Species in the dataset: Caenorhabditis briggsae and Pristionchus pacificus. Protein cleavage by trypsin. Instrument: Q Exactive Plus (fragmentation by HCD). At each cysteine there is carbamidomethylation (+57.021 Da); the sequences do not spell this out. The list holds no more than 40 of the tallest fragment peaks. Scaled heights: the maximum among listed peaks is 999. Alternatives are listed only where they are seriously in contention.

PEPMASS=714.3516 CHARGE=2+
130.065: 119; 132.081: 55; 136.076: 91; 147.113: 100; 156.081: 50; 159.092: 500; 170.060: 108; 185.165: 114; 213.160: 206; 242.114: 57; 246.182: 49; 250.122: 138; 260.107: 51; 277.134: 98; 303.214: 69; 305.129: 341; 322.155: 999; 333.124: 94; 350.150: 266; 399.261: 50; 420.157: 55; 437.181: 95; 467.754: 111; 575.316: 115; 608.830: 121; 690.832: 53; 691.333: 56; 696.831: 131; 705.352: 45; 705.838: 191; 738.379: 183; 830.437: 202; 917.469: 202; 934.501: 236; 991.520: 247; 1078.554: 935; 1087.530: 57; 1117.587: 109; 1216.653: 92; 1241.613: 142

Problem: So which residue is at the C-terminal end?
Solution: Lysine (K)

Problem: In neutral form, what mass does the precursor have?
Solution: First m/z − 1.00728, then × 2: 1426.689 Da.

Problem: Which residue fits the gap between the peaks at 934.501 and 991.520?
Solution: The gap amounts to 57.019; the matching residue is glycine (G) at residue mass 57.021.

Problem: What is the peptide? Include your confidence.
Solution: WYSGPVYNNTVK, almost certain, 99%

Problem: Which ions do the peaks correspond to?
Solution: 136.076 is imm. Y; 147.113 is y1; 159.092 is imm. W; 242.114 is internal SGP; 246.182 is y2; 322.155 is a2; 350.150 is b2; 437.181 is b3; 467.754 is y8++; 575.316 is y5; 705.352 is prec-H2O++; 705.838 is prec-NH3++; 738.379 is y6; 917.469 is y8-NH3; 934.501 is y8; 991.520 is y9; 1078.554 is y10; 1241.613 is y11
Apparently also in the isolation window: IVVSLSPVTDDKR (2+), giving 213.160 is b2; 303.214 is y2; 399.261 is b4; 830.437 is y7; 1117.587 is y10; 1216.653 is y11